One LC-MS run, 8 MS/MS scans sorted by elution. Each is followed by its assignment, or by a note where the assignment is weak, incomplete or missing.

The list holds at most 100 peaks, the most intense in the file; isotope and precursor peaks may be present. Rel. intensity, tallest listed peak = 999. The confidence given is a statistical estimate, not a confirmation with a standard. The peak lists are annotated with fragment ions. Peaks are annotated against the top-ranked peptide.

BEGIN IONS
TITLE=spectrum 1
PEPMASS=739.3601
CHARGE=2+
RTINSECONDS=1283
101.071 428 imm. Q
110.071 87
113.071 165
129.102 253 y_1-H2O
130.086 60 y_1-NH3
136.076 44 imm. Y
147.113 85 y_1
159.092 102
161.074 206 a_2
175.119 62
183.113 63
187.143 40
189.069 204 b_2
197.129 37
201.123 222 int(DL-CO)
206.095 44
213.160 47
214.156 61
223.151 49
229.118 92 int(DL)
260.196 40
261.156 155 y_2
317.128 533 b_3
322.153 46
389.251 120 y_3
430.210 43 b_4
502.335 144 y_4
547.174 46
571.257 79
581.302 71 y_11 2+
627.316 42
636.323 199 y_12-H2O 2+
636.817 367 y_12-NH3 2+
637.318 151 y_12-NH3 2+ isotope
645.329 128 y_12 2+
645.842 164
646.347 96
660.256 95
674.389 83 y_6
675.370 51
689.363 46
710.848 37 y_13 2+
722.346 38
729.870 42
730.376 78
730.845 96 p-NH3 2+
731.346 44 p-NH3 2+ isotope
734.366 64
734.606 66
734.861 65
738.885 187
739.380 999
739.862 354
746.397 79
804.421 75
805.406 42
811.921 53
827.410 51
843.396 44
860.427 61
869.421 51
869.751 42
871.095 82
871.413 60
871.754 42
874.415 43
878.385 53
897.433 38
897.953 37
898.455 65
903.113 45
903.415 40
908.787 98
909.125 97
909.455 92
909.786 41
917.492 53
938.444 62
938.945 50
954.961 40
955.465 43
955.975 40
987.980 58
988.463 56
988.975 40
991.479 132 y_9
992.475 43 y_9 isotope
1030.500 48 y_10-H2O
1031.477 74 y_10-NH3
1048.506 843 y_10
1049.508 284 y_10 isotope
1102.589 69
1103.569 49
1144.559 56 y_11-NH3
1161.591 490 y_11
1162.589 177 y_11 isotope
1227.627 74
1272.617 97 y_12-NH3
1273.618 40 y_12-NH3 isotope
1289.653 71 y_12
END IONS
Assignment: GMQLGN[Ammonia-loss]GYGDLKNK
Confidence: 70%
Other candidates: none

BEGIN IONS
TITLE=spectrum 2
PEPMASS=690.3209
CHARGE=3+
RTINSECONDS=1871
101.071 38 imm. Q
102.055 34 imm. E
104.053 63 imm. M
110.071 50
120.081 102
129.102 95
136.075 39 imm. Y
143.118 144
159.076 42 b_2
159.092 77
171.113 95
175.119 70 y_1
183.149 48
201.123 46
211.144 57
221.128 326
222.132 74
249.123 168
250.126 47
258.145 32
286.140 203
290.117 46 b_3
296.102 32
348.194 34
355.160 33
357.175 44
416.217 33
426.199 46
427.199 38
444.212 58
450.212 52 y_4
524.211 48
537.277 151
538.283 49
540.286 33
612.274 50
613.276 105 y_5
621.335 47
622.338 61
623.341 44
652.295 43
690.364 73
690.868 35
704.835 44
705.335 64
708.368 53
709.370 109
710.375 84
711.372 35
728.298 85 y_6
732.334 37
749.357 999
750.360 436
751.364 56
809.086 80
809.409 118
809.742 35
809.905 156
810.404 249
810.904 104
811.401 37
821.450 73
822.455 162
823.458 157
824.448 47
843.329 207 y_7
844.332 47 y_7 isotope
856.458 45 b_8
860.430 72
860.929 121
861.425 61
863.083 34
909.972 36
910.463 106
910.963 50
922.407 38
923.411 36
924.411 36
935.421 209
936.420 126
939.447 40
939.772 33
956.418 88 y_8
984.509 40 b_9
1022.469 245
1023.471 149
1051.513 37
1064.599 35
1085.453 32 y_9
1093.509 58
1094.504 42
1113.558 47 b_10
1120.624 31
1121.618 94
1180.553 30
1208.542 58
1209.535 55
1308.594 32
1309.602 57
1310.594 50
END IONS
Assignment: TGMLKPIDQELDDYTCAR
Confidence: 90%
Other candidates: none

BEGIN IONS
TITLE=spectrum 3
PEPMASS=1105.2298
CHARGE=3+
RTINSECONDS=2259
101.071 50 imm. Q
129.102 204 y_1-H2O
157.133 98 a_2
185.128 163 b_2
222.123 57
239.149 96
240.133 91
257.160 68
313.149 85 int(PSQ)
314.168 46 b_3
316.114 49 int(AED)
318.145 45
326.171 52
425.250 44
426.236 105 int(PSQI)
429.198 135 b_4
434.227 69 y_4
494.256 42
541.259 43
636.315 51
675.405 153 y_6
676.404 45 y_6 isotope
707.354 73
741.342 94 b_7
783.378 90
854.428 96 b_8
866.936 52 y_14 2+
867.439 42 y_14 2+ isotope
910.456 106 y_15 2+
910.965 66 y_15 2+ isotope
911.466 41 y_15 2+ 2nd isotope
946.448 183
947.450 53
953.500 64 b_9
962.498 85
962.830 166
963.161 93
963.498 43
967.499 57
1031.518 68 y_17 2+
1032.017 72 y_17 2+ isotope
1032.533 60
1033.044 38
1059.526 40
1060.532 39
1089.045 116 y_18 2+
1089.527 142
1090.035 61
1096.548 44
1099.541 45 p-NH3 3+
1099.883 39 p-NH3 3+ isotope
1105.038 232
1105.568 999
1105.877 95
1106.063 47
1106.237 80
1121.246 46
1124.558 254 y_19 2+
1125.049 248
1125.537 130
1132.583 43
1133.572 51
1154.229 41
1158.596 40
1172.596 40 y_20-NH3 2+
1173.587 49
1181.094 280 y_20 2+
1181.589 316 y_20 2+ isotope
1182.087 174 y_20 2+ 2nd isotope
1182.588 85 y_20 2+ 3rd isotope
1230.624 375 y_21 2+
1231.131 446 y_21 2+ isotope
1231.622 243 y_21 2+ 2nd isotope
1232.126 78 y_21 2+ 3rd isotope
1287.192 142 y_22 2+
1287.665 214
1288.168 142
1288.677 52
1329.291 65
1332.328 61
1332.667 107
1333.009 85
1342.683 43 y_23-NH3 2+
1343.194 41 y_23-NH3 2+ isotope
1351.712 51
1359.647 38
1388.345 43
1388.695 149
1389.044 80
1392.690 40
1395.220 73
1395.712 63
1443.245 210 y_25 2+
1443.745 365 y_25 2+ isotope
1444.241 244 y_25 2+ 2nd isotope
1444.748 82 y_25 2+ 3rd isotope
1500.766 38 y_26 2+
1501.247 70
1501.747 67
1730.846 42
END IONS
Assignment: LAEDPSQIVLADEISPDTC[Propionamide]RLWDIKTGEK
Confidence: 65%
Other candidates: none

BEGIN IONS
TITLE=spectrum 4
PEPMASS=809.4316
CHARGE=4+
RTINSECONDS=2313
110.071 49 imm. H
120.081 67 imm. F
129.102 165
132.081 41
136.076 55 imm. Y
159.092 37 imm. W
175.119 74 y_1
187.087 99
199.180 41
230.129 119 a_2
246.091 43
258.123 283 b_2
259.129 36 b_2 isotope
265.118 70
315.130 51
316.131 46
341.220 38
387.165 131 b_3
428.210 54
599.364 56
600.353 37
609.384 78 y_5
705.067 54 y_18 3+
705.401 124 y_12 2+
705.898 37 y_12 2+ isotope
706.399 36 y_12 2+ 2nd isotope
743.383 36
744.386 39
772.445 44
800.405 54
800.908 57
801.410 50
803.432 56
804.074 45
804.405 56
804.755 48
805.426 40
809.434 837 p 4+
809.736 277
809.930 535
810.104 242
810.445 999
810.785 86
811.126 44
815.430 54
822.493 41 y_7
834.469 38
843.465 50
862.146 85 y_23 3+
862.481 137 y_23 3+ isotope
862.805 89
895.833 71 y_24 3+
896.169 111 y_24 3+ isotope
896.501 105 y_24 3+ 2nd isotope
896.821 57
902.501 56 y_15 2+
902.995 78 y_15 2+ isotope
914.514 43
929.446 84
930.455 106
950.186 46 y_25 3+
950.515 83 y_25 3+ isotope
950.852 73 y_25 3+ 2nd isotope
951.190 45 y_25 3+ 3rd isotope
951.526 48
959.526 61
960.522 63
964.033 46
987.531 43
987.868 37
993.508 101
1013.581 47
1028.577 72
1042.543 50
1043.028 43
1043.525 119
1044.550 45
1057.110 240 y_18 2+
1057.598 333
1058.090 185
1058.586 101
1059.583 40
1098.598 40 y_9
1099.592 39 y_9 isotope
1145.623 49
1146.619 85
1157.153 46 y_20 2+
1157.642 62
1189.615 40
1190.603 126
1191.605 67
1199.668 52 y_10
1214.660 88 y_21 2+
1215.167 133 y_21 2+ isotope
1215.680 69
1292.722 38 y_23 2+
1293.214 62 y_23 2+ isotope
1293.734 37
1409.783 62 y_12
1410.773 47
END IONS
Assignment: AWEYTGVDSLPVLHKEPLTFENVHLAIR
Confidence: 99%
Other candidates: none

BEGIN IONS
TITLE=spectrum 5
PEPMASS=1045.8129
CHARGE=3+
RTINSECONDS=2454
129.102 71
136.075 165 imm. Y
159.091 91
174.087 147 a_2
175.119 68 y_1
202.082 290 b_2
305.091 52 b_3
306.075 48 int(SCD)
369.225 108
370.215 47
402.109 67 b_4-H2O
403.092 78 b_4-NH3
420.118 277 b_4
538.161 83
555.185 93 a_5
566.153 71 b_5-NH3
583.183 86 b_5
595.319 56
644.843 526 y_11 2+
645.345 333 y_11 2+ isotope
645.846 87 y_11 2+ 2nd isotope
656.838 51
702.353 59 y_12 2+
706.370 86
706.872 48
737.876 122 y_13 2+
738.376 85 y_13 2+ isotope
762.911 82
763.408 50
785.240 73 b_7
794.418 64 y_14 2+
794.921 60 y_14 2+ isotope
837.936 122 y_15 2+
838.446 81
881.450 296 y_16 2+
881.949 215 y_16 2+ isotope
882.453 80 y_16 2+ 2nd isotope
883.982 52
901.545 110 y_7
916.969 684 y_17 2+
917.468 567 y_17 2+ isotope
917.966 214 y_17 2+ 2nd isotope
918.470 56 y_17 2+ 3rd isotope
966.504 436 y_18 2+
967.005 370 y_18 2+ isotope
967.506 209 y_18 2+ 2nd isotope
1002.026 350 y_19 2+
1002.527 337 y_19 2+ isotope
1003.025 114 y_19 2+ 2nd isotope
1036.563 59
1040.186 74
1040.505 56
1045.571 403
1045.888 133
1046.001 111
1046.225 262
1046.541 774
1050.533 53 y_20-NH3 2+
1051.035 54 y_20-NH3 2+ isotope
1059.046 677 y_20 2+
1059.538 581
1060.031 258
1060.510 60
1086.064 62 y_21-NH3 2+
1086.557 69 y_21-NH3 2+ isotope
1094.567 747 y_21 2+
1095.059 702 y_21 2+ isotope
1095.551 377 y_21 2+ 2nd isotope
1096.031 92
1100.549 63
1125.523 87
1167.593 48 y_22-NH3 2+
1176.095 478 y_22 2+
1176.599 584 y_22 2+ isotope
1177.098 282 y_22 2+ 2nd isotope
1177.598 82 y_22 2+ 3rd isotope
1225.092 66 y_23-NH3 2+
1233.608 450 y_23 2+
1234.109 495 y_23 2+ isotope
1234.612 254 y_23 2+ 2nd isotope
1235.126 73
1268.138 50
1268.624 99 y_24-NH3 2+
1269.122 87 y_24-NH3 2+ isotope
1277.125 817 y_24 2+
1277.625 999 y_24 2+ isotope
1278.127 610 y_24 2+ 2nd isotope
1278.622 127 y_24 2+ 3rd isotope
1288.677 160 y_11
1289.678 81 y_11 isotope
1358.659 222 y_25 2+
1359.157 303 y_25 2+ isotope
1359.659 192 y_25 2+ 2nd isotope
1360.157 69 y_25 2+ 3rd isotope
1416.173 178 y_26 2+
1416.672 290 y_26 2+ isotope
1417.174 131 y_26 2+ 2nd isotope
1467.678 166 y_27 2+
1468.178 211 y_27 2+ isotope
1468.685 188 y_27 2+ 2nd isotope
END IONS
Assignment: NSCDYSDYANAVASSIADGTNDRGILIC[Propionamide]R
Confidence: 70%
Other candidates: none

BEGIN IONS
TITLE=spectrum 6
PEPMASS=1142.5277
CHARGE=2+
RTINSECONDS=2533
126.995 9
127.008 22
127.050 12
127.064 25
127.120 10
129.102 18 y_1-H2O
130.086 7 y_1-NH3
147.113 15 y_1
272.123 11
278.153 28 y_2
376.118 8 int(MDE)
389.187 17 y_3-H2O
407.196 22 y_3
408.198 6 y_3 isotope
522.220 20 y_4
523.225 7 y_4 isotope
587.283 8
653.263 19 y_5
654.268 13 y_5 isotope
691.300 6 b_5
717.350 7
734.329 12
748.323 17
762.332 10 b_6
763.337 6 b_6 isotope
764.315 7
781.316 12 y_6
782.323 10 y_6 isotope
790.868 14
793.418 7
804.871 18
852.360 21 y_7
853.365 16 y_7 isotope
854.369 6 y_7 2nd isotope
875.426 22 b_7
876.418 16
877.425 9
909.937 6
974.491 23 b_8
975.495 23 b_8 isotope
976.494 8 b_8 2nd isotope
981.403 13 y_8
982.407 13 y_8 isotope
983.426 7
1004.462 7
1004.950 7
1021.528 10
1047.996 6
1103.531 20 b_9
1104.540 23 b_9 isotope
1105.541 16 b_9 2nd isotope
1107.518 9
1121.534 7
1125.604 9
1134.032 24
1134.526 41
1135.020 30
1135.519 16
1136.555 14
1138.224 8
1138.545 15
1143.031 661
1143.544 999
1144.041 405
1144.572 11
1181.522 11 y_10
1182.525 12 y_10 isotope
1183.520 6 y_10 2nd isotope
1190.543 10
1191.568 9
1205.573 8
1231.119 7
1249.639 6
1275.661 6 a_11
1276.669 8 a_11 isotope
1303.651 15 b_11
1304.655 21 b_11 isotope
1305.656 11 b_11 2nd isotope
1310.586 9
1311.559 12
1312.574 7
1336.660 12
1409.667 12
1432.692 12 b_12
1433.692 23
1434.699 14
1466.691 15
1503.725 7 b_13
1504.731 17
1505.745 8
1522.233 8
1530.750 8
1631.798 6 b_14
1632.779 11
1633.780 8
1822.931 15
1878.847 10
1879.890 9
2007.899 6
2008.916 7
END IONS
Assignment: C[Propionamide]RTQMALVESIEAQMDEMK
Confidence: 70%
Other candidates: none

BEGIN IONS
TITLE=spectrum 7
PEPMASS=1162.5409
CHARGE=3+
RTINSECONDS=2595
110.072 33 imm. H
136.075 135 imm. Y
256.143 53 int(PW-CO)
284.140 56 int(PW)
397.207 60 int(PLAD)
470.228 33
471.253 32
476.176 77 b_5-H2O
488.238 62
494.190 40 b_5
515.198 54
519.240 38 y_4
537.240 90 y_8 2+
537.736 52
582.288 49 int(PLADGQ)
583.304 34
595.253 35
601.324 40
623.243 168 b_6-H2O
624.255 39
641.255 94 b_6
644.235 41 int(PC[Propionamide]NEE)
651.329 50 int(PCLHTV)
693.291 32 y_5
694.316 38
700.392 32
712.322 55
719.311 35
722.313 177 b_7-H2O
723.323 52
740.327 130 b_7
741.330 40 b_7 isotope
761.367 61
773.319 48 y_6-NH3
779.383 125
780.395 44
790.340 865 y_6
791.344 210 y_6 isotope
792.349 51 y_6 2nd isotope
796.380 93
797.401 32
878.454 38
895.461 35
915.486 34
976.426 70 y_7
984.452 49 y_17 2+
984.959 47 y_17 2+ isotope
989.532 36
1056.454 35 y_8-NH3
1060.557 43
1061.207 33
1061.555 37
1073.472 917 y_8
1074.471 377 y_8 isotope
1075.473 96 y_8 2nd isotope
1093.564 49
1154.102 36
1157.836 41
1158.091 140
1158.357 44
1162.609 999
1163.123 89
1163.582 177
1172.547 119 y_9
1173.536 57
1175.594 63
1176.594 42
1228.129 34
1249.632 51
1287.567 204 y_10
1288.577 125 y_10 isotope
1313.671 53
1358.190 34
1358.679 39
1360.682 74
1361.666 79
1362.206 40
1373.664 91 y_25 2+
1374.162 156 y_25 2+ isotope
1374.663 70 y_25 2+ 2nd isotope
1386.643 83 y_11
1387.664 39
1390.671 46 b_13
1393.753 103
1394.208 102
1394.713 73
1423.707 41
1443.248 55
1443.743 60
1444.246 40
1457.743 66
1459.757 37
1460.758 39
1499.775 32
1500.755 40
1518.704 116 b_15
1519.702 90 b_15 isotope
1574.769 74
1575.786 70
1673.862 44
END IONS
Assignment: DGYGTFVPCLHTVGAPLADGQVDVPWPC[Propionamide]NEEK
Confidence: 40%
Other candidates: none

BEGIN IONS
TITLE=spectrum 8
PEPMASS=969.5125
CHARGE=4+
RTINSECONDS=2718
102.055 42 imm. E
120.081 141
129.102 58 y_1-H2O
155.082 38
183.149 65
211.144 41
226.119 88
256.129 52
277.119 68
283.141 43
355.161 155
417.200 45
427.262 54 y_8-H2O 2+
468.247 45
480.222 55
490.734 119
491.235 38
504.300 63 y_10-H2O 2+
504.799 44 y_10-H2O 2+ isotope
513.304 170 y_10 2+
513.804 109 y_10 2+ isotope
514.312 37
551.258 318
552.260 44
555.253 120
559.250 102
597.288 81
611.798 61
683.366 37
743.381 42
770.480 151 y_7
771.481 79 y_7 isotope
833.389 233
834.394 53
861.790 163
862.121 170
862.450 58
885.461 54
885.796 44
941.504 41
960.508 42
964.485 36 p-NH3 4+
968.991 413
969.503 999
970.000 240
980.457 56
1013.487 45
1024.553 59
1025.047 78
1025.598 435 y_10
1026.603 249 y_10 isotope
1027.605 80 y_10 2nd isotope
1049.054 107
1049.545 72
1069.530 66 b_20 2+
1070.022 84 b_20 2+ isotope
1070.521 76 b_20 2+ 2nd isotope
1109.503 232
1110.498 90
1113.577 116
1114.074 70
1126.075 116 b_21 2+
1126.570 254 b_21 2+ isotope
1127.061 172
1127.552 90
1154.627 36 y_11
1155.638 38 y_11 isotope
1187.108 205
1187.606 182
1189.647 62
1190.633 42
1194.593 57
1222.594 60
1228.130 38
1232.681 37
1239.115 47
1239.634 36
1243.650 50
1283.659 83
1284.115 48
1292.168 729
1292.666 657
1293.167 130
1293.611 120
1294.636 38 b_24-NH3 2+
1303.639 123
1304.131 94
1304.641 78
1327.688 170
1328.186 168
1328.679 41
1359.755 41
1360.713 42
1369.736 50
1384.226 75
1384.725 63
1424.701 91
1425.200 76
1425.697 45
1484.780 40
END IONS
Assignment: GMLCSASELGLPDKEHGLWILPQELEPGTPISQVVK with an M+3 precursor
Confidence: 75%
Other candidates: GMLCSASELGLPDKEHGLWILPQ[Deamidated]ELEPGTPISQVVK with an M+2 precursor (confidence 10%)

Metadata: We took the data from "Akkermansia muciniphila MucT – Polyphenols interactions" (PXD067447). Derived from Akkermansia muciniphila ATCC BAA-835. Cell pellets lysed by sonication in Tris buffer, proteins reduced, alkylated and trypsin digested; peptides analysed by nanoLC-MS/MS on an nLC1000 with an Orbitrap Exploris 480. Experimental condition: strain: MucT (ATCC BAA-835); material: cells; medium: basal medium; treatment: vehicle control; time: 12 h. Proteolysis was carried out with trypsin. MS2 spectra: HCD, acquired on Orbitrap Exploris 480.